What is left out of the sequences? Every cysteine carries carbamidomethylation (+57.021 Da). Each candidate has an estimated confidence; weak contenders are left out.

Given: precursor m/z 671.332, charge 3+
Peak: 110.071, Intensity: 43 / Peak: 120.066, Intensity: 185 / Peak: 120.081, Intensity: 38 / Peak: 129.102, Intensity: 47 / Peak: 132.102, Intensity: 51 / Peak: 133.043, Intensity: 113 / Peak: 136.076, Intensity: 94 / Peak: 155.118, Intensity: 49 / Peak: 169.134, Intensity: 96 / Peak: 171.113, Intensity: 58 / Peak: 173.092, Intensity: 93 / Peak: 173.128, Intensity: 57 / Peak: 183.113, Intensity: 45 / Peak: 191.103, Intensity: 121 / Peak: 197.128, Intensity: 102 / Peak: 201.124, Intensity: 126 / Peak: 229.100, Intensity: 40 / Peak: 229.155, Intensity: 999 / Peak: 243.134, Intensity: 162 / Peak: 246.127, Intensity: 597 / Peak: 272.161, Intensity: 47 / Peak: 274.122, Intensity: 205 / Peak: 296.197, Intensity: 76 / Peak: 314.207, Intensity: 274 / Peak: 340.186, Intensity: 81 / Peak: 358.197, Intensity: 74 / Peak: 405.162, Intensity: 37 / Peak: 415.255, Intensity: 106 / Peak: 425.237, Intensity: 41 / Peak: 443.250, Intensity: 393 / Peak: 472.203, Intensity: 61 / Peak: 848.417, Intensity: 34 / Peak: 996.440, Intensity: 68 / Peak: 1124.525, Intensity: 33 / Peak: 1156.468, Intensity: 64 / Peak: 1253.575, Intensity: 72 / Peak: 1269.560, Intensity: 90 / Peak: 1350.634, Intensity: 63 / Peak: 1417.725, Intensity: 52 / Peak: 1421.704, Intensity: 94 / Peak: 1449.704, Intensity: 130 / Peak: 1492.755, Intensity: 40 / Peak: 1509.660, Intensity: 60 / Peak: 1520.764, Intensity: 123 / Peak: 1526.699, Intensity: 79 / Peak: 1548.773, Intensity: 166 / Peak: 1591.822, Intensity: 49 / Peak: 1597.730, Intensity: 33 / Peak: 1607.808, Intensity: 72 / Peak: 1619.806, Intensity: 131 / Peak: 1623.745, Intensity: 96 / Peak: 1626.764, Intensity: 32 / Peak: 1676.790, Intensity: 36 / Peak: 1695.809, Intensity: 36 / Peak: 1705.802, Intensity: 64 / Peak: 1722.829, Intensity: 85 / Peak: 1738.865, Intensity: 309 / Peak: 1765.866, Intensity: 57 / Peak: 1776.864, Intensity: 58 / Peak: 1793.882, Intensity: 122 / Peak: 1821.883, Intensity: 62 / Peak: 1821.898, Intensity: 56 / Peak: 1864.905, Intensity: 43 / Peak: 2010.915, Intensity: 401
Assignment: CLMDQLHEELKEPVVAT (prob. 99%)
Modifications: only the fixed ones | Chemical formula: C86H142N22O29S2 | Calculated mass: 2010.9754 Da | Share of listed intensity explained: 35% | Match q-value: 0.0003 | Precursor neutral mass: 2010.974 Da | Stretches of unproven order: C1-L2, D4-E9, K11-E12
Assigned peaks:
| m/z | ion |
|---|---|
| 110.07 | imm(H) |
| 120.07 | y1 |
| 133.04 | a1 |
| 173.09 | y2-H2O |
| 191.10 | y2 |
| 246.13 | a2 |
| 272.16 | y3-H2O |
| 274.12 | b2 |
| 296.20 | internal-PVV |
| 405.16 | b3 |
| 425.24 | internal-EPVV |
| 1156.47 | b9 |
| 1269.56 | b10 |
| 1509.66 | b12-NH3 |
| 1526.70 | b12 |
| 1623.75 | b13 |
| 1705.80 | b14-NH3 |
| 1722.83 | b14 |
| 1738.87 | y15 |
| 1793.88 | a15 |
| 1821.88 | b15 |

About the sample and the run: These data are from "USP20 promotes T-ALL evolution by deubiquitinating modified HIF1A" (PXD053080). Organism(s): Homo sapiens. Recorded for this sample: material: cell lysate immunoprecipitate; genotype: USP20-Flag overexpression; treatment: anti-Flag (USP20-Flag) pull-down. Proteins were proteolysed with trypsin. Instrument for these spectra: Orbitrap Exploris 480. Note that fragments of known charge are reported as if singly charged.